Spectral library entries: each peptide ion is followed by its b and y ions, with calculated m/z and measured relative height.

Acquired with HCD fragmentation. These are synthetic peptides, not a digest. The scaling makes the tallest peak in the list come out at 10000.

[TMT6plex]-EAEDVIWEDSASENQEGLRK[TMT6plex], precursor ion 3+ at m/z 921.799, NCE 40
351.745 | 700 y(4)++;
359.213 | 2500 b(1);
376.276 | 2000 y(1);
430.250 | 1100 b(2);
480.295 | 100 y(6)++;
532.377 | 200 y(2);
537.317 | 500 y(7)++;
559.292 | 1200 b(3);
645.354 | 200 y(9)++;
674.319 | 10000 b(4);
680.873 | 100 y(10)++;
702.482 | 700 y(4);
724.389 | 800 y(11)++;
773.388 | 4199 b(5);
781.902 | 200 y(12)++;
831.525 | 200 y(5);
846.424 | 200 y(13)++;
886.472 | 2400 b(6);
939.463 | 200 y(14)++;
959.584 | 100 y(6);
1045.539 | 100 y(16)++;
1072.551 | 300 b(7);
1073.626 | 400 y(7);
1201.594 | 100 b(8);
1202.669 | 200 y(8);
1289.701 | 400 y(9);
1316.621 | 200 b(9);
1360.738 | 100 y(10);
1447.770 | 400 y(11);
1562.797 | 200 y(12);
1691.840 | 100 y(13);
1877.919 | 100 y(14)

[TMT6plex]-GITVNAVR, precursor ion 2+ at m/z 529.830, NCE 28
175.119 | 10000 y(1);
274.187 | 300 y(2);
287.192 | 900 b(1);
345.224 | 600 y(3);
400.276 | 1500 b(2);
459.267 | 200 y(4);
501.323 | 1500 b(3);
558.336 | 400 y(5);
600.392 | 1400 b(4);
659.383 | 1000 y(6);
714.435 | 1801 b(5);
772.468 | 300 y(7);
785.472 | 3799 b(6);
884.540 | 2900 b(7)

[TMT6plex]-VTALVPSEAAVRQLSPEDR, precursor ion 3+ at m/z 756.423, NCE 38
175.119 | 9800 y(1);
290.146 | 5200 y(2);
329.239 | 3701 b(1);
430.286 | 2700 b(2);
501.323 | 6499 b(3);
516.241 | 1500 y(4);
550.296 | 200 y(9)++;
585.815 | 200 y(10)++;
603.273 | 1500 y(5);
614.407 | 10000 b(4);
621.333 | 2400 y(11)++;
685.855 | 100 y(12)++;
712.427 | 500 b(12)++;
713.476 | 7402 b(5);
716.357 | 1200 y(6);
729.371 | 100 y(13)++;
776.456 | 300 b(13)++;
777.897 | 2300 y(14)++;
827.431 | 1300 y(15)++;
832.998 | 200 b(14)++;
844.416 | 1400 y(7);
876.514 | 500 b(15)++;
883.973 | 600 y(16)++;
897.561 | 200 b(7);
919.492 | 600 y(17)++;
970.016 | 2300 y(18)++;
989.562 | 700 b(17)++;
1026.603 | 400 b(8);
1047.076 | 1300 b(18)++;
1097.640 | 200 b(9);
1168.677 | 300 b(10);
1554.787 | 300 y(14);
1766.940 | 200 y(16)